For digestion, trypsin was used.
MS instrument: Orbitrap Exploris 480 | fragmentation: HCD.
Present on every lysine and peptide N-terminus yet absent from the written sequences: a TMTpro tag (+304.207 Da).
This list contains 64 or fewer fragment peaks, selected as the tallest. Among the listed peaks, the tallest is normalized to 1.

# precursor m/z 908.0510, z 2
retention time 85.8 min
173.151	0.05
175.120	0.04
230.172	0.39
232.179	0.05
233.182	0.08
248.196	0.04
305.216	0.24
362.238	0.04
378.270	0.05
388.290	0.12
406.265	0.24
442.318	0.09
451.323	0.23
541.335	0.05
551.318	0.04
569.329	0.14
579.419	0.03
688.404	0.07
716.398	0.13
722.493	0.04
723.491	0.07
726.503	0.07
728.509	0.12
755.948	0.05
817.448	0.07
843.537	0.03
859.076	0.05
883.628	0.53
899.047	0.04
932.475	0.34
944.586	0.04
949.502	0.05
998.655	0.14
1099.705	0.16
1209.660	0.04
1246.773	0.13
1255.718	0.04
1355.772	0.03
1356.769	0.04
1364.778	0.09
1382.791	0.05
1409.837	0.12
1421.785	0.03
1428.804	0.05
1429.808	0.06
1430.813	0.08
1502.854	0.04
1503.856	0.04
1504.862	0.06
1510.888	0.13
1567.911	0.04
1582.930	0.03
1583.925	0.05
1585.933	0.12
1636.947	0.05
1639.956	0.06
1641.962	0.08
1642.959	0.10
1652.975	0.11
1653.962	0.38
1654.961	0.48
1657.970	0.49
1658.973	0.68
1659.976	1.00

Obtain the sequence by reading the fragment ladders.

The precursor's neutral mass is 1814.087 Da, given m/z 908.0510 and charge 2+.

y fragments, read from the C-terminus, starting with one water and one proton (19.018):
y1 451.323: +432.305 = K(+304.21)
y2 883.628: +432.305 = K(+304.21)
y3 998.655: +115.027 = D
y4 1099.705: +101.050 = T
y5 1246.773: +147.068 = F
y6 1409.837: +163.064 = Y
Beyond the last y ion, up to the whole peptide (MH+): 405.26 = T with the terminal +304.21

b fragments, read from the N-terminus, starting with one proton (1.007):
b1 406.265: +405.258 = T with the terminal +304.21
b2 569.329: +163.064 = Y
b3 716.398: +147.069 = F
b4 817.448: +101.050 = T
b5 932.475: +115.027 = D
b6 1364.778: +432.303 = K(+304.21)
Taking water and the last b ion from MH+ leaves 432.31 = K(+304.21)

Matched to TYFTDKK, 1814.076 Da calc.

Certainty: secure
Matched peaks:
tag ion: 305.22
a(1): 378.27
b(1): 406.27
y(1): 451.32
a(2): 541.34
b(2)-H2O: 551.32
b(2): 569.33
a(3): 688.40
b(3): 716.40
b(4): 817.45
y(2): 883.63
prec-H2O^2+: 899.05
b(5): 932.48
y(3): 998.66
y(4): 1099.71
y(5): 1246.77
b(6): 1364.78
y(6): 1409.84